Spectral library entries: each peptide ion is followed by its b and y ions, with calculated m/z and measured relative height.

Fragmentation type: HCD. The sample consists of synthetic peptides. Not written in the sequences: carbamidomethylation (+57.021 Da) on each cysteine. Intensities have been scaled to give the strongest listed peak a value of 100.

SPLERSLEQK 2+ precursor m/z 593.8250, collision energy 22
147.113 36 y1
275.171 69 y2
520.772 13 b9 2+
550.309 10 y9 2+
912.479 100 b8
1040.537 34 b9

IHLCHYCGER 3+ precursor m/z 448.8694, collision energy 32
175.119 13 y1
181.095 2 y3 2+
251.150 38 b2
304.162 1 y2
331.166 2 b5 2+
342.642 5 y5 2+
361.183 17 y3
364.234 5 b3
411.172 100 y6 2+
412.697 1 b6 2+
491.187 21 y7 2+
521.214 45 y4
521.223 45 b8 2+
524.265 2 b4
547.729 19 y8 2+
616.258 13 y9 2+
661.324 3 b5
684.277 39 y5
821.336 18 y6
981.367 11 y7
1094.451 3 y8

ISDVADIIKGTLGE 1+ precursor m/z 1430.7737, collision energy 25
486.256 7 b5
601.283 50 b6
604.330 100 y6
714.367 95 b7
717.414 52 y7
827.451 60 b8
830.498 28 y8
945.525 10 y9
955.546 21 b9
1012.567 35 b10
1016.562 11 y10
1113.615 65 b11
1115.631 24 y11
1226.699 79 b12
1283.721 18 b13

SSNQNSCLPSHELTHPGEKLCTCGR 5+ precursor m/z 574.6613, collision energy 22
175.071 43 b2
289.114 9 b3
393.187 57 y10 3+
417.173 24 b4
510.250 4 y13 3+
512.239 5 y8 2+
531.216 11 b5
553.264 12 y14 3+
589.276 44 y10 2+
598.951 14 y15 3+
627.961 4 y16 3+
660.312 100 y17 3+
698.007 13 y18 3+
751.350 11 y19 3+
780.361 13 y20 3+
818.375 17 y21 3+
846.873 9 b15 2+

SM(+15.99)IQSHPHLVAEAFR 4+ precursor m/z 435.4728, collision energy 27
175.119 17 y1
197.116 2 y3 2+
235.075 24 b2
297.156 2 y5 2+
312.145 3 b8 3+
322.187 24 y2
346.690 1 y6 2+
348.159 5 b3
349.840 3 b9 3+
382.862 2 b10 3+
393.224 60 y3
406.541 2 b11 3+
464.577 1 y12 3+
467.714 65 b8 2+
471.761 4 y8 2+
476.217 3 b4
502.272 7 y13 3+
520.288 12 y9 2+
522.257 50 b14 3+
522.267 50 y4
524.256 30 b9 2+
551.284 3 y14 3+
573.790 9 b10 2+
588.817 1 y10 2+
593.304 100 y5
609.308 7 b11 2+
632.333 9 y11 2+
673.830 2 b12 2+
692.373 19 y6
696.363 7 y12 2+
805.457 6 y7
934.420 9 b8
942.516 2 y8
1039.568 5 y9
1047.504 1 b9

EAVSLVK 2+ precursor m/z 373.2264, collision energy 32
147.113 49 y1
201.087 6 b2
223.652 1 y4 2+
246.181 57 y2
273.186 2 y5 2+
359.265 18 y3
446.297 100 y4
500.271 1 b5
545.366 22 y5
616.403 4 y6

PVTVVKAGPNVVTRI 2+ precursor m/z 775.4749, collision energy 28
197.128 14 b2
288.203 2 y2
298.176 38 b3
389.251 6 y3
397.245 64 b4
488.319 6 y4
496.313 49 b5
527.822 13 y10 2+
577.356 9 y11 2+
624.408 21 b6
626.890 12 y12 2+
677.414 68 y13 2+
695.445 39 b7
709.928 11 b14 2+
726.948 11 y14 2+
752.466 16 b8
798.483 29 y7
855.505 85 y8
926.542 100 y9
1054.637 84 y10
1062.631 3 b11
1153.705 44 y11
1161.699 2 b12
1252.774 10 y12
1353.821 10 y13

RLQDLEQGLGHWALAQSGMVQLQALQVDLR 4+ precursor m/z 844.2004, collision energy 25
175.119 15 y1
288.203 43 y2
372.224 2 y6 2+
403.230 28 y3
470.746 2 b8 2+
471.772 6 y8 2+
502.298 29 y4
513.278 7 b4
527.288 2 b9 2+
528.314 6 y9 2+
563.634 9 b15 3+
592.343 8 y10 2+
606.320 8 b16 3+
624.328 10 b11 2+
626.362 2 b5
630.357 54 y5
635.331 5 b17 3+
641.878 3 y11 2+
654.338 7 b18 3+
698.018 8 b19 3+
717.368 6 b12 2+
731.041 6 b20 3+
743.441 62 y6
752.886 26 b13 2+
755.404 4 y20 3+
755.405 4 b6
773.727 10 b21 3+
774.411 7 y21 3+
809.428 44 b14 2+
811.422 31 b22 3+
812.106 30 y22 3+
814.478 80 y7
844.947 88 b15 2+
877.787 41 b24 3+
908.976 35 b16 2+
915.482 2 b25 3+
940.485 3 b8
942.537 86 y8
952.492 18 b17 2+
981.003 81 b18 2+
991.191 3 b27 3+
1029.533 4 b28 3+
1035.536 2 y28 3+
1046.523 100 b19 2+
1053.569 7 b9
1055.621 45 y9
1096.057 50 b20 2+
1110.590 3 b10
1160.087 48 b21 2+
1183.679 31 y10
1216.629 14 b22 2+
1217.655 14 y22 2+
1247.649 4 b11
1280.658 4 b23 2+
1282.748 6 y11
1316.177 5 b24 2+
1504.766 2 b13

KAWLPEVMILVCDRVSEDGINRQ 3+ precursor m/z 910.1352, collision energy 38
147.076 20 y1
200.139 14 b2
303.178 3 y2
386.219 19 b3
417.220 3 y3
499.303 23 b4
587.326 100 y5
702.353 8 y6
724.831 2 y12 2+
774.365 3 y13 2+
830.907 7 y14 2+
831.396 7 y7
887.449 5 y15 2+
918.428 6 y8
952.969 9 y16 2+
1002.504 10 y17 2+
1017.496 5 y9
1067.025 4 y18 2+
1071.540 3 b18 2+
1115.551 61 y19 2+
1156.593 4 b20 2+
1172.093 6 y20 2+
1173.597 4 y10
1265.133 3 y21 2+
1300.652 3 y22 2+

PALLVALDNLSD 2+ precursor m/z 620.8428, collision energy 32
134.045 23 y1
169.097 37 b2
221.077 100 y2
282.181 69 b3
334.161 7 y3
395.265 68 b4
494.334 54 b5
565.371 68 b6
678.455 17 b7
793.482 37 b8
907.525 44 b9
1020.609 10 b10

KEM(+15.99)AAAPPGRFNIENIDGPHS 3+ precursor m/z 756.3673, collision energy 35
106.050 6 y1
243.109 67 y2
258.145 21 b2
274.131 13 b5 2+
340.162 39 y3
397.183 100 y4
405.180 6 b3
476.217 9 b4
512.210 23 y5
513.263 12 b10 2+
547.254 11 b5
618.292 33 b6
625.294 7 y6
643.819 11 b12 2+
700.361 12 b13 2+
739.337 15 y7
764.882 11 b14 2+
776.879 16 y14 2+
821.904 22 b15 2+
825.405 91 y15 2+
860.924 23 y16 2+
868.380 6 y8
896.442 21 y17 2+
931.961 17 y18 2+
935.959 7 b17 2+
964.470 11 b18 2+
1005.479 7 y19 2+
1025.520 15 b10

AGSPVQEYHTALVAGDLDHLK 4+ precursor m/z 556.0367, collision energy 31
129.066 30 b2
147.113 12 y1
199.132 2 y3 2+
216.098 35 b3
256.645 1 y4 2+
260.197 11 y2
313.151 1 b4
313.187 21 y5 2+
370.701 13 y6 2+
397.256 23 y3
399.211 30 y7 2+
412.219 1 b5
434.730 35 y8 2+
484.264 9 y9 2+
512.283 36 y4
518.275 7 y14 3+
535.749 2 b10 2+
561.290 5 y15 3+
571.267 5 b11 2+
576.325 1 y11 2+
603.976 4 y16 3+
625.367 33 y5
626.848 2 y12 2+
627.809 4 b12 2+
636.999 4 y17 3+
669.350 20 y18 3+
692.345 2 b20 3+
695.378 7 y13 2+
740.394 22 y6
776.910 4 y14 2+
797.415 100 y7
841.431 7 y15 2+
868.452 93 y8
905.460 13 y16 2+
954.994 7 y17 2+
967.521 27 y9
1003.521 4 y18 2+
1070.490 2 b10
1080.605 9 y10
1151.642 7 y11
1252.690 4 y12

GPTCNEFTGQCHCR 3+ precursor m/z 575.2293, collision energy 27
155.081 24 b2
175.119 3 y1
236.608 3 y3 2+
256.129 15 b3
316.623 4 y4 2+
335.150 10 y2
380.652 4 y5 2+
409.163 13 y6 2+
416.160 3 b4
459.687 18 y7 2+
472.209 10 y3
533.221 26 y8 2+
597.743 14 y9 2+
632.239 16 y4
654.764 58 y10 2+
659.245 4 b6
734.779 76 y11 2+
760.298 4 y5
785.303 100 y12 2+
806.314 4 b7
817.319 20 y6
833.830 2 y13 2+
918.367 17 y7
1065.435 7 y8
1194.478 2 y9
1308.521 2 y10

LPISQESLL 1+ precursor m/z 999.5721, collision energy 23
211.144 4 b2
324.228 3 b3
411.260 4 b4
461.261 2 y4
539.319 20 b5
589.319 8 y5
668.361 53 b6
676.351 18 y6
755.393 44 b7
789.435 2 y7
868.477 100 b8
886.488 13 y8